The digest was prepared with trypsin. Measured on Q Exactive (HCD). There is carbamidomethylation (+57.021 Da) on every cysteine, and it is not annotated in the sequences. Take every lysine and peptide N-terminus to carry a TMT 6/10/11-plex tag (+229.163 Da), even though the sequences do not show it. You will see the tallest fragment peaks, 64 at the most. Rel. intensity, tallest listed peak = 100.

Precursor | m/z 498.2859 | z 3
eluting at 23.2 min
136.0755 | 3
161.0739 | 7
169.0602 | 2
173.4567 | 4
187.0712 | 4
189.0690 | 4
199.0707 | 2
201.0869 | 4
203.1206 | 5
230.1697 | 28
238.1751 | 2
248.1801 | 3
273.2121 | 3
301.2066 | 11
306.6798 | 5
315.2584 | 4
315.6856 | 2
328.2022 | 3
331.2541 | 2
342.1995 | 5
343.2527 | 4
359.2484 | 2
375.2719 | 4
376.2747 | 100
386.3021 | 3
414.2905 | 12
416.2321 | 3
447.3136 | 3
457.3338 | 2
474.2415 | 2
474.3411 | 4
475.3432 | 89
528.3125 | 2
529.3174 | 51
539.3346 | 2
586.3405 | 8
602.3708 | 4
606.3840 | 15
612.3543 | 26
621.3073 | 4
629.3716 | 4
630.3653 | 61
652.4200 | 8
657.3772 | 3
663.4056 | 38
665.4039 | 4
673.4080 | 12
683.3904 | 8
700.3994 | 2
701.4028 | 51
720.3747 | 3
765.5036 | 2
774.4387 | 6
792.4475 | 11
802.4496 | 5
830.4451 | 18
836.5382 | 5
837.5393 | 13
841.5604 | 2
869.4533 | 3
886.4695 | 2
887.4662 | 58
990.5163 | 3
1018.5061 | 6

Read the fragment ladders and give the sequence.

The precursor m/z of 498.2859 at charge 3+ translates to a neutral mass of 1491.836 Da.

The y series goes from the C-terminus, and its starting value is water plus a proton (19.018):
y1 376.2747: +357.2569 = K(+229.16)
y2 475.3432: +99.0685 = V
y3 606.3840: +131.0408 = M
y4 663.4056: +57.0216 = G
y5 792.4475: +129.0419 = E
From the last y ion up to MH+: 700.40 = a gap, not read here

Reading the b ions from the N-terminus, with a proton (1.007) as the start:
b1 301.2066: +300.1993 = A with the terminal +229.16
b2 414.2905: +113.0839 = L/I
b3 529.3174: +115.0269 = D
b4 630.3653: +101.0479 = T
b5 701.4028: +71.0375 = A
b6 830.4451: +129.0423 = E
b7 887.4662: +57.0211 = G
b8 1018.5061: +131.0399 = M
Last b -> MH+ - H2O (whole peptide): 456.33 = a gap (could be K(+229.16) + V, in either order)

Answer: the peptide is AIDTAEGMVK, with calculated mass 1491.837 Da. The mass differences alone cannot distinguish L from I.

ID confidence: high
Fragment ions: 161.07 GM-CO internal; 169.06 EG-H2O internal; 187.07 EG internal; 189.07 GM internal; 201.09 AE internal; 230.17 intact tag; 238.18 y2 2+; 273.21 a1; 301.21 b1; 359.25 y1-NH3; 376.27 y1; 414.29 b2; 457.33 y2-H2O; 475.34 y2; 529.32 b3; 602.37 a4; 606.38 y3; 612.35 b4-H2O; 630.37 b4; 663.41 y4; 673.41 a5; 683.39 b5-H2O; 701.40 b5; 774.44 y5-H2O; 792.45 y5; 802.45 a6; 830.45 b6; 869.45 b7-H2O; 887.47 b7; 990.52 a8; 1018.51 b8